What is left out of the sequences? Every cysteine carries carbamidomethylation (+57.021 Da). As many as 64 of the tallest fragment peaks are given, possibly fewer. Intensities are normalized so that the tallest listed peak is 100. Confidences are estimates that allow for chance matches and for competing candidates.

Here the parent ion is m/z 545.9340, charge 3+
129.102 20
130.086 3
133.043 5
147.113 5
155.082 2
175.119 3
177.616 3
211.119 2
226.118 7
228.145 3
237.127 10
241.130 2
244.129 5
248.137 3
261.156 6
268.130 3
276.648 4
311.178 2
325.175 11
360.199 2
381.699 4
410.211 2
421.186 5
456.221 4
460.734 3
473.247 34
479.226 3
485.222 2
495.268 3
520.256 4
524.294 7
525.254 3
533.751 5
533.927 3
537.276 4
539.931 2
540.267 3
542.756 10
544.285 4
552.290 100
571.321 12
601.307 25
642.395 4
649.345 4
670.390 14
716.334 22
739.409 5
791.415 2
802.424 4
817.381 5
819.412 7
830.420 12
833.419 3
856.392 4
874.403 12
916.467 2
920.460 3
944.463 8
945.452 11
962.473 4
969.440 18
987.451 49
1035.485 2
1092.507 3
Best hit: none found

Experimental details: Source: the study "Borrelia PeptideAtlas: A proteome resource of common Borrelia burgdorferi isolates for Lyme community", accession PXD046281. Sample from Borreliella burgdorferi. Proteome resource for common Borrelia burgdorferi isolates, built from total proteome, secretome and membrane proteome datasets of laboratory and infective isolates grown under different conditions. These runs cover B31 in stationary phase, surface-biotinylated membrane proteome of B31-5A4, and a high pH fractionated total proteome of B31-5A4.